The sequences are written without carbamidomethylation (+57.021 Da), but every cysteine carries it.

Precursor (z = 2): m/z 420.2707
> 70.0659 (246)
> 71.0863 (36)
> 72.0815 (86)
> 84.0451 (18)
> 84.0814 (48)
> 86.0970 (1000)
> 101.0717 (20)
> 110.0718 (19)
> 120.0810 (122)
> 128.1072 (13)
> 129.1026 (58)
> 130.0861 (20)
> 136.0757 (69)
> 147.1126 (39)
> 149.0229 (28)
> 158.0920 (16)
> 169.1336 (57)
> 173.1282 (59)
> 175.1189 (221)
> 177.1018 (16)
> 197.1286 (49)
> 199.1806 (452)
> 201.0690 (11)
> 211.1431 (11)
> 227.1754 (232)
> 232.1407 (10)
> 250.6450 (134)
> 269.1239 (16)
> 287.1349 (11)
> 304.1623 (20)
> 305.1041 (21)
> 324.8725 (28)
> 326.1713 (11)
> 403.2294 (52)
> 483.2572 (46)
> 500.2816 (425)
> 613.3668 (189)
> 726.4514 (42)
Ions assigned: imm. L/I at 86.0970; a2 at 199.1806; y4 at 500.2816; imm. P at 70.0659; b2 at 227.1754; y1 at 175.1189; y5 at 613.3668; y4²⁺ at 250.6450; imm. V at 72.0815; internal-PV-CO at 169.1336; y3 at 403.2294; internal-PV at 197.1286; y4-NH3 at 483.2572; y6 at 726.4514; y2 at 304.1623; imm. E-H2O at 84.0451; y1-NH3 at 158.0920; y2-NH3 at 287.1349; internal-PVE at 326.1713; internal-LP at 211.1431
Peptide matches:
* LLLPVER	low
* LILPVER	low
Neutral mass: 838.527 Da

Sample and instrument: Organism: Arabidopsis thaliana. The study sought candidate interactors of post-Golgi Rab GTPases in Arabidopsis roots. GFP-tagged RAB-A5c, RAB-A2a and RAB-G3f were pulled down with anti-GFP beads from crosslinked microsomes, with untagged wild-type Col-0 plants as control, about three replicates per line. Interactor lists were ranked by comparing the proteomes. The sample: strain: Col-0; material: roots; treatment: naphthyl acetic acid; dose: 5 µM; time: 3 days after treatment (17 days growth); medium: 0.3x Murashige and Skoog, 1% sucrose, liquid; extract: anti-GFP co-immunoprecipitation of crosslinked microsomes. Proteolysis was carried out with trypsin. Spectra were acquired on Q Exactive.